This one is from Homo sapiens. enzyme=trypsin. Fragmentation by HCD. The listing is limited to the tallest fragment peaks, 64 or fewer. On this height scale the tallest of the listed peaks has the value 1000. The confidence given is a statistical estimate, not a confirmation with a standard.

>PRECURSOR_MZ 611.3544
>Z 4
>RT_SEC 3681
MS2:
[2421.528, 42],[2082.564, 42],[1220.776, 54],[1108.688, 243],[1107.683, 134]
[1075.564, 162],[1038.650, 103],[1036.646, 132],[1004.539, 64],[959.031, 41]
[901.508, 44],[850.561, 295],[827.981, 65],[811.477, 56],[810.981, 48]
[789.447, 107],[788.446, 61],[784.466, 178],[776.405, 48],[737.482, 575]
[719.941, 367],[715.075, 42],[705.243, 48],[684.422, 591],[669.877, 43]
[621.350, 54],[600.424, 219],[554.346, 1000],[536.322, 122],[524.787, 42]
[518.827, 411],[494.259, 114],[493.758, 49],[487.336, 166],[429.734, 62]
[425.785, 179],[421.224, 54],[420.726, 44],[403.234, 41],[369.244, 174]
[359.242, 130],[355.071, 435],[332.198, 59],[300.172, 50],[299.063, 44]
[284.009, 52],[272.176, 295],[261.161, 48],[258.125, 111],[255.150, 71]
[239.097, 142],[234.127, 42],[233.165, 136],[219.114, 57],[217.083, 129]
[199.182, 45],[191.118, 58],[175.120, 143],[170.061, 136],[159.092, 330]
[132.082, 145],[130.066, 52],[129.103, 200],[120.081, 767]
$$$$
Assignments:
y1 +R 175.120
y3 +AL 359.242
y4 +K 487.336
y5 +I 600.424
y6 +H 737.482
y6^2+ 369.244
y7 +I 850.561
y7^2+ 425.785
y8 +W 1036.646
y8^2+ 518.827
y9 +A 1107.683
y9^2+ 554.346
y10 +I 1220.776
y11^2+ +F 684.422
y12^2+ +A 719.941
y13^2+ +E 784.466
y14^2+ +S 827.981
y15^2+ +F 901.508
y18^3+ +KVN 715.075
b2 +WL 300.172
b6 788.446
b9 +SEA 1075.564
b7-NH3^2+ 429.734
b8-H2O^2+ 493.758
b8-NH3^2+ 494.259
a2 272.176
AF-CO internal 191.118
SE internal 217.083
AF internal 219.114
FI-CO internal 233.165
AW internal 258.125
FI internal 261.161
AFI internal 332.198
AFIA internal 403.234
immonium F 120.081
immonium W 159.092
Best hit: WLKVNFSEAFIAWIHIKALR
Estimated confidence: very high
Mods: none; Molecular formula: C120H180N30O25; Monoisotopic mass: 2441.3736 Da; Bonds covered: 15 of 19; Species: Homo sapiens